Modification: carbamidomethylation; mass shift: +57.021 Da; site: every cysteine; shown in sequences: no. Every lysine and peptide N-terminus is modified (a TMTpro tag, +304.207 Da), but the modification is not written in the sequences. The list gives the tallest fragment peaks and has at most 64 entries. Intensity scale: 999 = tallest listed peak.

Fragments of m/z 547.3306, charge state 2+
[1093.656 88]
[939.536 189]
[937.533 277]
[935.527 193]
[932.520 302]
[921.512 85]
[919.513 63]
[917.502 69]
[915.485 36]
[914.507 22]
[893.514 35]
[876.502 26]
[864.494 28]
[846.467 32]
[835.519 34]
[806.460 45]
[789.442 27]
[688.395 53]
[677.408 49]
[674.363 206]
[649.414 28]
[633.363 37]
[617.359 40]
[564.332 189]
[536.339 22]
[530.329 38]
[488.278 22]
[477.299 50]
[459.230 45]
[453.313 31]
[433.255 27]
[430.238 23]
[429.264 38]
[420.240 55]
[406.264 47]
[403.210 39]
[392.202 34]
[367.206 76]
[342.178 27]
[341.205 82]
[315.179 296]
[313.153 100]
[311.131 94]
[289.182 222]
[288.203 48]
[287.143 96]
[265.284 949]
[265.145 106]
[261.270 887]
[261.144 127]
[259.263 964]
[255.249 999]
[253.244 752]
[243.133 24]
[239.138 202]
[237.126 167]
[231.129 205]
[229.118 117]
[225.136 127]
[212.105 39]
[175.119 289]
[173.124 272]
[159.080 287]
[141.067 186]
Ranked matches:
1. TASIELR: good, 85%
Mods: only the fixed ones
Calculated mass: 1092.6464 Da
Precursor mass error: +0.3 ppm
Intensity explained: 9%
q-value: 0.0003
Neutral mass: 1092.647 Da
Order taken from the database: none
Fragment ions: 175.119 [y(1)+], 564.332 [b(3)+], 1093.656 [prec+], 688.395 [y(6)+], 477.299 [b(2)+], 677.408 [b(4)+], 288.203 [y(2)+], 406.264 [b(1)+], 806.460 [b(5)+], 617.359 [y(5)+], 530.329 [y(4)+], 536.339 [a(3)+]

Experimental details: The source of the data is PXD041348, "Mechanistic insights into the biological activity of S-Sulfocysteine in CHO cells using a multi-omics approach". The analysed material came from Cricetulus griseus. Conditions of this sample: run type: fraction series; strain: CHO-K1 GS; material: cells; extract: tryptic peptides, high pH reversed-phase fraction; fraction: fraction 2. Proteolytic enzyme: trypsin. Spectra were acquired on timsTOF Pro.